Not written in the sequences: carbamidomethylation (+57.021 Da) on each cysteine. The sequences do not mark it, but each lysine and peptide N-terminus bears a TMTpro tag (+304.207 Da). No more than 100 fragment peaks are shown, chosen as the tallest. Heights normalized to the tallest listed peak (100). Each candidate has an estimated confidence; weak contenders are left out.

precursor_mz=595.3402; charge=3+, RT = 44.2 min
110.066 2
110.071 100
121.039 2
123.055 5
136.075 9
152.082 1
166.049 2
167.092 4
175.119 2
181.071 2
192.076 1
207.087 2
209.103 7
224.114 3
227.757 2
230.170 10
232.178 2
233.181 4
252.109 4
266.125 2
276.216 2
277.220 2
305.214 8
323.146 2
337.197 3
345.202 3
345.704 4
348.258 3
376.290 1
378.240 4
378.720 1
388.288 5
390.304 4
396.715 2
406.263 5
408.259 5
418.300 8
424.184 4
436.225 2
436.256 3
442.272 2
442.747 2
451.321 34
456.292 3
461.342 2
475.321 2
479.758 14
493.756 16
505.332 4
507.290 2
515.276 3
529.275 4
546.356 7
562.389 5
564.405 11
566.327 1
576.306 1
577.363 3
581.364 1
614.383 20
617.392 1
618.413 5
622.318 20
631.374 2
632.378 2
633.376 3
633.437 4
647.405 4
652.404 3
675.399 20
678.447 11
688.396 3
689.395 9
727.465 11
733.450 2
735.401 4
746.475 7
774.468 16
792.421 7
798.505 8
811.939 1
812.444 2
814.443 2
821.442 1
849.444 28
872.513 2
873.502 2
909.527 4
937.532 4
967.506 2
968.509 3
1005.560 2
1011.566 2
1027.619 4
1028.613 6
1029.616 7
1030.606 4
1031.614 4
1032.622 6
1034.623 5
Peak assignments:
451.321: y1
614.383: y2
727.465: y3
798.505: y4
436.256: b1
507.290: b2
622.318: b3
735.401: b4
792.421: b5
849.444: b6
493.756: b7^2
529.275: b8^2
408.259: a1
209.103: internal HA
252.109: internal GGH
266.125: internal GHA
323.146: internal GGHA
110.071: imm(H)
136.075: imm(Y)
305.214: whole tag
Call: MADIGGHAIYK - 99%
Formula: C68[13C]14H132N16[15N]4O21S
Share of listed intensity explained: 48%
Protein: Polyphosphoinositide phosphatase (FIG4, Q92562)
Residues: 116-126
Observed mass: 1782.999 Da

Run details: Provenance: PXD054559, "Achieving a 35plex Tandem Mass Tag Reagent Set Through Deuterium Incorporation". In terms of species, the sample is from Homo sapiens. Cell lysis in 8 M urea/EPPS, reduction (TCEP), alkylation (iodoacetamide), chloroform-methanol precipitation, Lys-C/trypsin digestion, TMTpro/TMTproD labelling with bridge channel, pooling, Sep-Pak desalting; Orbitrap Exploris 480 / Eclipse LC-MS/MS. Sample details: material: cells. Peptides were generated by digestion with trypsin. MS/MS fragmentation: HCD.